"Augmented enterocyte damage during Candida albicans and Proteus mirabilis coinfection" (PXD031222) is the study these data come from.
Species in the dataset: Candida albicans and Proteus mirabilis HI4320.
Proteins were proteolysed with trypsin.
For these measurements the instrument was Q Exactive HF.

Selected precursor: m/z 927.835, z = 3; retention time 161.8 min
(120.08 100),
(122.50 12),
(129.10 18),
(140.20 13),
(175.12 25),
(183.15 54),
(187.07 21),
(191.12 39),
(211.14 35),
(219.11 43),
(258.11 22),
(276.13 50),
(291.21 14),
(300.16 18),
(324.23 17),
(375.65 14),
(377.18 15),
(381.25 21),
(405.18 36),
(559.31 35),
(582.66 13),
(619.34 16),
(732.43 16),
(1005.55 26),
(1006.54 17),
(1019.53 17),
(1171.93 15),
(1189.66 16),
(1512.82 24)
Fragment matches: 175.12 y1+ +R; 1005.55 y10+; 1189.66 y12+ +AI; 219.11 b2+ +FA; 276.13 b3+ +G; 405.18 b4+ +E; 191.12 a2+; 377.18 a4+; 183.15 int IP-CO; 187.07 int GE; 211.14 int IP; 258.11 int AGE; 300.16 int GEI; 324.23 int IPI; 120.08 immonium F
Sequence: FAGEIPILGVC[Carbamidomethyl]LGHQAIGQAFGASVIR
Conf.: 0.60
Measured neutral mass: 2780.483 Da